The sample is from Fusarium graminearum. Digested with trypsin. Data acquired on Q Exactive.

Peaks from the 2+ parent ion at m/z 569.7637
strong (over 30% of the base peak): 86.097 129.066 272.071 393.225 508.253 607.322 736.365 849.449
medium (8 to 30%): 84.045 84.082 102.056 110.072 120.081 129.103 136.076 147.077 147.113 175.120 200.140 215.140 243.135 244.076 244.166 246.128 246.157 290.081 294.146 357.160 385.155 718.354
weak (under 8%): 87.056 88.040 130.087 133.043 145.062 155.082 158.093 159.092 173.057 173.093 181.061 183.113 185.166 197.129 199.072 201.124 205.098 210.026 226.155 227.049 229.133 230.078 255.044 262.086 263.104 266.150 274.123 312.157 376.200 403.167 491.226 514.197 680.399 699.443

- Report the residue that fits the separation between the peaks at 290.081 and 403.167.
  The step is 113.086; leucine or isoleucine (L/I) has residue mass 113.084 and matches it.

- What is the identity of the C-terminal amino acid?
  That is arginine (R).

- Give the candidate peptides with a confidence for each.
  EC[+57.0215]LEVDFAR (confident, 99%)

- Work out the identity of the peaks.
  * 175.120 = y1
* 246.157 = y2
* 393.225 = y3
* 508.253 = y4
* 607.322 = y5
* 736.365 = y6
* 849.449 = y7
* 290.081 = b2
* 403.167 = b3
* 158.093 = y1-NH3
* 229.133 = y2-NH3
* 376.200 = y3-NH3
* 491.226 = y4-NH3
* 718.354 = y6-H2O
* 272.071 = b2-H2O
* 385.155 = b3-H2O
* 514.197 = b4-H2O
* 102.056 = a1
* 262.086 = a2
* 215.140 = int LE-CO
* 243.135 = int LE
* 246.128 = int C[+57.0215]L-CO
* 263.104 = int DF
* 274.123 = int C[+57.0215]L
* 84.045 = immonium E-H2O
* 86.097 = immonium L/I
* 88.040 = immonium D
* 120.081 = immonium F
* 133.043 = immonium C(cam)

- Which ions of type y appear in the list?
  y1, y2, y3, y4, y5, y6 and y7.

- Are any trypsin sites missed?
  Zero missed sites.

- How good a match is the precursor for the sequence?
  Compared with the calculated m/z (569.7635), the error amounts to +0.3 ppm.

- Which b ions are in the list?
  b2 and b3.